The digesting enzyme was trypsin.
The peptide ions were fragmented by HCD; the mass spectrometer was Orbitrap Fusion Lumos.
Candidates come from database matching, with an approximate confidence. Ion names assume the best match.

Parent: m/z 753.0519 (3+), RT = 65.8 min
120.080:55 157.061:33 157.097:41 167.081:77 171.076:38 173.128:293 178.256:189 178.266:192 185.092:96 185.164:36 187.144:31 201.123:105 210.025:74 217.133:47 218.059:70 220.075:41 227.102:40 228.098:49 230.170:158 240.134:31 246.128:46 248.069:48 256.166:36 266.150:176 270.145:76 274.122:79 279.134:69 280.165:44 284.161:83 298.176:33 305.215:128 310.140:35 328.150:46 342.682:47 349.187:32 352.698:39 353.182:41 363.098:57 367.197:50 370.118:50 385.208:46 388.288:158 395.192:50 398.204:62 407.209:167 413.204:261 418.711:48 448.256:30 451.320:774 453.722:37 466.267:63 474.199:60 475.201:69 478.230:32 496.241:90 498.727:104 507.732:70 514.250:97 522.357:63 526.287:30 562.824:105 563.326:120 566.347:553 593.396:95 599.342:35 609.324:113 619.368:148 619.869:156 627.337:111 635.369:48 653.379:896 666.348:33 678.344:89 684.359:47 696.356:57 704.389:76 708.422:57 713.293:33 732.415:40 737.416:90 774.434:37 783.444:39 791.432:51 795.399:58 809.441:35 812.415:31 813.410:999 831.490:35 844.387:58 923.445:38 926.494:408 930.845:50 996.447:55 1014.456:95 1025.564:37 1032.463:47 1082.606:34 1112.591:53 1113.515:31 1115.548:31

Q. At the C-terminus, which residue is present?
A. Lysine [K].

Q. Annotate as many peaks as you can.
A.
- 157.097: internal PS-CO
- 167.081: internal PS-H2O
- 173.128: a2
- 185.092: internal PS
- 201.123: b2
- 218.059: internal GC[Carbamidomethyl]
- 220.075: internal C[Carbamidomethyl]S-CO
- 246.128: internal IC[Carbamidomethyl]-CO
- 248.069: internal C[Carbamidomethyl]S
- 266.150: internal PSV-H2O
- 274.122: internal IC[Carbamidomethyl]
- 280.165: b3-H2O
- 284.161: internal PSV
- 298.176: b3
- 305.215: intact tag
- 363.098: internal C[Carbamidomethyl]SD
- 367.197: b4-H2O
- 385.208: b4
- 398.204: y4-H2O(2+)
- 407.209: y4(2+)
- 413.204: internal PSVE
- 451.320: y1
- 466.267: b5-H2O
- 514.250: internal PSVET
- 566.347: y2
- 627.337: internal PSVETL
- 635.369: y3-H2O
- 653.379: y3
- 696.356: b7-H2O
- 795.399: y4-H2O
- 809.441: b8-H2O
- 813.410: y4
- 926.494: y5
- 1025.564: y6
- 1112.591: y7

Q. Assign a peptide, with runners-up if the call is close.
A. SLPSVETLGC[Carbamidomethyl]TSVIC[Carbamidomethyl]SDK[TMTpro]
Match probability: 0.99
Also possible: none close

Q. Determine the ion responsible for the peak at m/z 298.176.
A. m/z 298.176 corresponds to b3, i.e. the first 3 residues (SLP), charge 1+.

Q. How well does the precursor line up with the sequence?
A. Against the calculated m/z of 753.0507, the error is +1.6 ppm.